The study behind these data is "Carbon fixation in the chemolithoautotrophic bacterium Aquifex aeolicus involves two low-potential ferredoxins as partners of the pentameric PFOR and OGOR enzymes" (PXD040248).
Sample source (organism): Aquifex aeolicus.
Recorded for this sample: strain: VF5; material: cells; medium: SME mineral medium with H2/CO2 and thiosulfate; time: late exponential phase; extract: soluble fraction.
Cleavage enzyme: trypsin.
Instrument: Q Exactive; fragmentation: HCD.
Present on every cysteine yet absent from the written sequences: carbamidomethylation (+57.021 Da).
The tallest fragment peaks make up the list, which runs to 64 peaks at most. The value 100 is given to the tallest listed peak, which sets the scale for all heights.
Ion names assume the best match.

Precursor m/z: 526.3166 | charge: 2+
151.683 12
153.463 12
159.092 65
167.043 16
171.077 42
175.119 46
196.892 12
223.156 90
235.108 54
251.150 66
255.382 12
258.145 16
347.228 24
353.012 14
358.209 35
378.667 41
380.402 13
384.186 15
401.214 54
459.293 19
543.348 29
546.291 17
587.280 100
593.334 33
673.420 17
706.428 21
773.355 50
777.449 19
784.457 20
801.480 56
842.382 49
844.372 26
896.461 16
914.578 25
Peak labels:
ion	m/z
a2	223.156
b2	251.150
y2-17	258.145
y4	459.293
b5	593.334
y6	673.420
b6	706.428
b7	777.449
y7-17	784.457
y7	801.480
y8	914.578
Match: HIQTILAQK (0.99)
PTMs: none
Elemental formula: C47H82N14O13
Monoisotopic mass: 1050.6186 Da
Error: +0.1 ppm
Bonds covered: 6 of 8
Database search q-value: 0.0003
Organism: Aquifex aeolicus